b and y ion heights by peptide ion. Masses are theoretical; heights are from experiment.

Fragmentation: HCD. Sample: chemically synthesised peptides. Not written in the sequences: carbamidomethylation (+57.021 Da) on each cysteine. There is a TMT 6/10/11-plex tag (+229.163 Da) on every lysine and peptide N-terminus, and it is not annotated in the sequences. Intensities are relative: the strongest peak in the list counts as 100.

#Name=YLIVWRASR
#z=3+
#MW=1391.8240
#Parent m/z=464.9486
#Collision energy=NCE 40
Ion m/z | Relative intensity [%] | ion
:-: | :-: | :-:
175.12 | 69 | y(1)
262.15 | 20 | y(2)
333.19 | 25 | y(3)
338.19 | 4 | y(5)++
387.72 | 4 | y(6)++
393.23 | 64 | b(1)
444.26 | 10 | y(7)++
489.29 | 3 | y(4)
500.81 | 14 | y(8)++
506.32 | 100 | b(2)
609.86 | 7 | b(8)++
619.40 | 50 | b(3)
675.37 | 4 | y(5)
718.47 | 15 | b(4)
774.44 | 5 | y(6)
887.52 | 7 | y(7)

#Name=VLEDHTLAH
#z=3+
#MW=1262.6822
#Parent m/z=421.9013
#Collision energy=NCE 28
Ion m/z | Relative intensity [%] | ion
:-: | :-: | :-:
156.08 | 100 | y(1)
227.11 | 24 | y(2)
289.66 | 26 | y(5)++
329.24 | 18 | b(1)
340.20 | 13 | y(3)
347.17 | 19 | y(6)++
412.23 | 45 | b(5)++
441.25 | 48 | y(4)
442.32 | 29 | b(2)
462.75 | 57 | b(6)++
468.23 | 5 | y(8)++
519.30 | 17 | b(7)++
554.81 | 31 | b(8)++
571.37 | 40 | b(3)
578.30 | 6 | y(5)
686.39 | 100 | b(4)
693.33 | 4 | y(6)
822.37 | 1 | y(7)
823.45 | 2 | b(5)
935.46 | 2 | y(8)

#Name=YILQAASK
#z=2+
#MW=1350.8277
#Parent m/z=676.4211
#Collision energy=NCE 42
Ion m/z | Relative intensity [%] | ion
:-: | :-: | :-:
376.28 | 22 | y(1)
393.23 | 100 | b(1)
463.31 | 26 | y(2)
506.32 | 51 | b(2)
534.34 | 23 | y(3)
605.38 | 25 | y(4)
619.40 | 28 | b(3)
733.44 | 13 | y(5)
747.46 | 22 | b(4)
818.50 | 11 | b(5)
846.52 | 12 | y(6)
889.53 | 5 | b(6)
959.61 | 5 | y(7)
976.57 | 1 | b(7)

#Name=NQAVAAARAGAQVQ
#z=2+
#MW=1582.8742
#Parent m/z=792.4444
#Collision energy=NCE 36
Ion m/z | Relative intensity [%] | ion
:-: | :-: | :-:
147.08 | 10 | y(1)
246.14 | 7 | y(2)
344.21 | 54 | b(1)
472.27 | 49 | b(2)
506.30 | 15 | b(8)++
543.31 | 53 | b(3)
570.33 | 4 | b(10)++
605.85 | 9 | b(11)++
642.38 | 50 | b(4)
669.88 | 57 | b(12)++
713.41 | 34 | b(5)
719.41 | 19 | b(13)++
729.40 | 6 | y(7)
784.45 | 100 | b(6)
800.44 | 7 | y(8)
855.49 | 15 | b(7)
871.47 | 18 | y(9)
942.51 | 44 | y(10)
1041.58 | 32 | y(11)
1112.62 | 35 | y(12)
1240.68 | 24 | y(13)

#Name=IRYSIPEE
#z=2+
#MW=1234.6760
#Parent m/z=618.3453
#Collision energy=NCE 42
Ion m/z | Relative intensity [%] | ion
:-: | :-: | :-:
148.06 | 14 | y(1)
343.25 | 100 | b(1)
374.16 | 41 | y(3)
375.23 | 91 | b(4)++
487.24 | 68 | y(4)
499.36 | 55 | b(2)
662.42 | 14 | b(3)
749.45 | 50 | b(4)
893.44 | 18 | y(7)

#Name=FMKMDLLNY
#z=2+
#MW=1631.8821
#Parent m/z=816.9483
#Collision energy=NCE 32
Ion m/z | Relative intensity [%] | ion
:-: | :-: | :-:
296.12 | 3 | y(2)
377.24 | 4 | b(1)
498.79 | 3 | b(4)++
508.28 | 3 | b(2)
556.31 | 100 | b(5)++
612.85 | 37 | b(6)++
669.39 | 45 | b(7)++
726.41 | 51 | b(8)++
865.54 | 2 | b(3)
996.58 | 1 | b(4)
1111.60 | 6 | b(5)
1125.62 | 2 | y(7)
1224.69 | 5 | b(6)
1256.66 | 4 | y(8)
1337.77 | 4 | b(7)

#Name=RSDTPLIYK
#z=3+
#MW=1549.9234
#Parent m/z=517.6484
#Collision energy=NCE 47
Ion m/z | Relative intensity [%] | ion
:-: | :-: | :-:
193.64 | 9 | b(1)++
237.16 | 5 | b(2)++
294.67 | 100 | b(3)++
345.19 | 7 | b(4)++
376.28 | 38 | y(1)
386.27 | 4 | b(1)
393.72 | 9 | b(5)++
450.26 | 5 | b(6)++
473.30 | 2 | b(2)
539.34 | 37 | y(2)
588.33 | 13 | b(3)
652.42 | 9 | y(3)
689.38 | 2 | b(4)
765.51 | 2 | y(4)
786.43 | 1 | b(5)
862.56 | 1 | y(5)
899.51 | 2 | b(6)

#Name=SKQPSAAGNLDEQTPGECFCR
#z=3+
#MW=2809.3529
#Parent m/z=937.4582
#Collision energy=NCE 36
Ion m/z | Relative intensity [%] | ion
:-: | :-: | :-:
175.12 | 15 | y(1)
317.20 | 4 | b(1)
335.15 | 5 | y(2)
337.73 | 3 | b(2)++
401.76 | 19 | b(3)++
450.29 | 3 | b(4)++
463.19 | 16 | y(7)++
482.22 | 3 | y(3)
493.81 | 28 | b(5)++
529.32 | 24 | b(6)++
564.84 | 29 | b(7)++
593.35 | 25 | b(8)++
642.25 | 17 | y(4)
650.37 | 69 | b(9)++
674.46 | 6 | b(2)
706.92 | 19 | b(10)++
764.43 | 71 | b(11)++
771.29 | 4 | y(5)
802.52 | 17 | b(3)
828.31 | 15 | y(6)
828.95 | 28 | b(12)++
892.98 | 23 | b(13)++
925.37 | 100 | y(7)
943.50 | 10 | b(14)++
986.60 | 7 | b(5)
1026.41 | 28 | y(8)
1057.64 | 8 | b(6)
1128.68 | 8 | b(7)
1154.47 | 16 | y(9)
1185.70 | 4 | b(8)
1283.51 | 29 | y(10)
1299.74 | 6 | b(9)
1318.63 | 4 | b(20)++
1398.54 | 19 | y(11)
1511.63 | 4 | y(12)
1527.85 | 5 | b(11)
1656.90 | 3 | b(12)
1682.69 | 4 | y(14)